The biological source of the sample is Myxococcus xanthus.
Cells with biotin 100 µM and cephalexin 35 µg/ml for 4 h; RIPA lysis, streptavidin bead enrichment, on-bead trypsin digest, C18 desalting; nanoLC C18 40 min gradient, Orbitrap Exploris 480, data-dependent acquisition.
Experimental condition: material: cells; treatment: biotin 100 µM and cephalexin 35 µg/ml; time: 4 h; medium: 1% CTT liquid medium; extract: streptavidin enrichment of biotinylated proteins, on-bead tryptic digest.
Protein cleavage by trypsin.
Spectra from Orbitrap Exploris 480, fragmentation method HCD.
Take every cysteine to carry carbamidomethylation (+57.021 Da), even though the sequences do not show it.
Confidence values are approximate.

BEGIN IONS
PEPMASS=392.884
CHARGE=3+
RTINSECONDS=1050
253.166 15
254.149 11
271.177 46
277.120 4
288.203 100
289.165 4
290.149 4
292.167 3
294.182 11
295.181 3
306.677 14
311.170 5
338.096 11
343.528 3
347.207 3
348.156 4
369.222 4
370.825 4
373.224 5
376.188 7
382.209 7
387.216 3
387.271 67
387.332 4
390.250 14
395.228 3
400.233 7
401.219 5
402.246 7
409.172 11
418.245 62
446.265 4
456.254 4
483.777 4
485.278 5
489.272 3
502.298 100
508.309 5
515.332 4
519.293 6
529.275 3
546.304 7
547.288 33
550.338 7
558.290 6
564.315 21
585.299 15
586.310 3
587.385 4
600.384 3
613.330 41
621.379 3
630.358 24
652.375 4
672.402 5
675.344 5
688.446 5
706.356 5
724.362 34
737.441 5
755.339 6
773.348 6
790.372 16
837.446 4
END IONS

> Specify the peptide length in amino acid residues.
The peptide is 10 residues long.

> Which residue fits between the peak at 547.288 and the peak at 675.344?
The gap comes to 128.056. The residue that fits is glutamine (Q), residue mass 128.059.

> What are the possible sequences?
KAAFEQDVLR, probability 0.99

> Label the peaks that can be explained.
b3-H2O+ (253.17) | b3-NH3+ (254.15) | b3+ (271.18) | internal FE (277.12) | y2+ (288.20) | internal AAF (290.15) | y5-H2O++ (306.68) | internal AFE (348.16) | y3+ (387.27) | a4+ (390.25) | b4-H2O+ (400.23) | b4-NH3+ (401.22) | b4+ (418.25) | y4+ (502.30) | a5+ (519.29) | b5-H2O+ (529.28) | b5+ (547.29) | y5-NH3+ (613.33) | y5+ (630.36) | b6+ (675.34) | b7-NH3+ (773.35) | b7+ (790.37)

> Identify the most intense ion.
At m/z 502.298: y4+, corresponding to the last 4 residues (DVLR), charge 1+.